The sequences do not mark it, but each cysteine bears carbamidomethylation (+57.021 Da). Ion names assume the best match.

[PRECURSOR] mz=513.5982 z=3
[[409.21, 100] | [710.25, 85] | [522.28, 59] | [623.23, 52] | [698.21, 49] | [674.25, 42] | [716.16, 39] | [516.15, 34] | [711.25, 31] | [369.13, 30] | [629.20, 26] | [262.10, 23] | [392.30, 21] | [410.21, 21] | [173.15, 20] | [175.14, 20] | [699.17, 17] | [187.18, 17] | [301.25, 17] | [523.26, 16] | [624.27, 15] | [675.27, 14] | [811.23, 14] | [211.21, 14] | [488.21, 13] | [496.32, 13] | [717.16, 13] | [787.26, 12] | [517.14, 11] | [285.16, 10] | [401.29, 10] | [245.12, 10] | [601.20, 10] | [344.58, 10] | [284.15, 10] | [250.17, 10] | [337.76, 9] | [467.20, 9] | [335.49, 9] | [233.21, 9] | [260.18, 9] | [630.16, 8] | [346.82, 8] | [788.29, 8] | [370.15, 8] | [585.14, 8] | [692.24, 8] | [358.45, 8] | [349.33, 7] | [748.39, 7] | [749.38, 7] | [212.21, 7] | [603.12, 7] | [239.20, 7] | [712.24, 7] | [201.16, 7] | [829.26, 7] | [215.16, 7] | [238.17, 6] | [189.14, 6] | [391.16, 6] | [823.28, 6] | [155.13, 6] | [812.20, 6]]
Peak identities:
y_1 175.14
y_2-NH3 245.12
y_2 262.10
y_6-H2O^2 346.82
b_3 369.13
b_3 iso1 370.15
y_3-H2O 391.16
y_3 409.21
y_3 iso1 410.21
a_4 488.21
b_4 516.15
b_4 iso1 517.14
y_4 522.28
y_4 iso1 523.26
a_5 601.20
y_5 623.23
y_5 iso1 624.27
b_5 629.20
b_5 iso1 630.16
y_6 710.25
y_6 iso1 711.25
b_6 716.16
b_6 iso1 717.16
y_7 823.28
b_7 829.26
What it could be:
1) ACHFISISTIFSR (very high)
Modified residues: only the fixed ones
Elemental formula: C69H107N19O19S
Calculated monoisotopic mass: 1537.7711 Da
Precursor mass error: +1.1 ppm
Measured neutral mass: 1537.773 Da

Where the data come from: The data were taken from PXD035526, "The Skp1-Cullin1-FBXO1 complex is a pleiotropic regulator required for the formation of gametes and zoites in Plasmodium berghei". Sample source (organism): Plasmodium berghei anka. Expect fragment mass errors of up to 0.5 m/z.